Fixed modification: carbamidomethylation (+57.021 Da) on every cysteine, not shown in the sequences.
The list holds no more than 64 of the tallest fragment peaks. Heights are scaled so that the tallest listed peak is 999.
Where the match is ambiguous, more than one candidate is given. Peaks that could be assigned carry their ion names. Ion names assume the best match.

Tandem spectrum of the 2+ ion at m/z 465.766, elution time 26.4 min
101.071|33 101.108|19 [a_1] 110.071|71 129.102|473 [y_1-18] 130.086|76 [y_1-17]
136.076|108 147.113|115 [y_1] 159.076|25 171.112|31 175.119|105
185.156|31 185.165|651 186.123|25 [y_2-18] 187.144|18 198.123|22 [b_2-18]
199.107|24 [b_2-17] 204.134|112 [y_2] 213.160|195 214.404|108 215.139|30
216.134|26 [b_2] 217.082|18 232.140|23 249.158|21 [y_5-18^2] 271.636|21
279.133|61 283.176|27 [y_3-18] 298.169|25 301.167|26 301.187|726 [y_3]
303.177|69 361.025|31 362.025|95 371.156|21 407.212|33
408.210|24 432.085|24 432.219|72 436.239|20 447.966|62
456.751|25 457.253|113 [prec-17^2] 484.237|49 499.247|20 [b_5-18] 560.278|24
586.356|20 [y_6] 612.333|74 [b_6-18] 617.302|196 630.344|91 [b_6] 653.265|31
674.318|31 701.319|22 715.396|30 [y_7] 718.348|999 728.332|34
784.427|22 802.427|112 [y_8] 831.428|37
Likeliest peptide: KSEATIPGK (almost certain, 99%)
Modified residues: none; Intensity explained: 38%; Cleavages seen: 6 of 8; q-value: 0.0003; Protein match: Leydig cell tumor 10 kDa protein homolog (D8Ertd738e, Q8R1F0); Position in protein: 83-91; Measured neutral mass: 929.517 Da
Another precursor seems to contribute: VITGQEAGR (2+), giving y_1 175.12, b_2 213.16, y_2 232.14, y_3 303.18, y_4 432.22, y_5 560.28, y_6 617.30, y_7 718.35, y_8 831.43

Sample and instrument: The origin of the sample is Mus musculus. Experimental condition: strain: mHippoE-2; material: hippocampal cell line lysate; extract: RNA pulldown, streptavidin-agarose, biotin elution. Proteins were cut into peptides with trypsin. Instrument = Q Exactive HF.